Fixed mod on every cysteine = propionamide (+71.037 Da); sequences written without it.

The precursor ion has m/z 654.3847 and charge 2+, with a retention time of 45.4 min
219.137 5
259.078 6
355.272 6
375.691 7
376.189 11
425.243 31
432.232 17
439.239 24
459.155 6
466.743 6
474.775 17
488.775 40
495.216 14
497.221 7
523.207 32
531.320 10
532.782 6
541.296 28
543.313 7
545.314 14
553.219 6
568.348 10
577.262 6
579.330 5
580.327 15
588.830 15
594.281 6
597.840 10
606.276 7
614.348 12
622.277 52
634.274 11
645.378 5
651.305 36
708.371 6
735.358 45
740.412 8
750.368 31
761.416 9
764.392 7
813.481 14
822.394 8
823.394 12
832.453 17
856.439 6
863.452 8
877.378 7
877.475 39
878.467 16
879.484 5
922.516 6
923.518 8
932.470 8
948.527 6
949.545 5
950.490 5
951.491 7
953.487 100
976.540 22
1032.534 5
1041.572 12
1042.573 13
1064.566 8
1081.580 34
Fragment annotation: y2 = 219.137, y5 = 568.348, y7 = 856.439, y8 = 953.487, y9 = 1081.580, y9++ = 541.296, y10++ = 597.840, b3 = 355.272, b6 = 740.412, b7 = 877.475, b7++ = 439.239, b8 = 976.540, b8++ = 488.775, b9++ = 545.314, b10++ = 588.830, y9-NH3 = 1064.566, y9-NH3++ = 532.782, b10-NH3++ = 580.327, parent-H2O++ = 645.378, int(PCNH) = 523.207, int(PCNHV) = 622.277, int(PCNHVL) = 735.358
ID: IIKPCNHVLSL (firm, 99%)
Error: +9.0 ppm; Observed mass: 1306.755 Da; Order not shown by the fragments: C5-N6

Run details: Sample from Homo sapiens. Sample conditions: material: cerebral cortex; clinical group: chronic traumatic encephalopathy; extract: sarkosyl-insoluble fraction. Enzyme: trypsin. Source instrument: timsTOF Pro.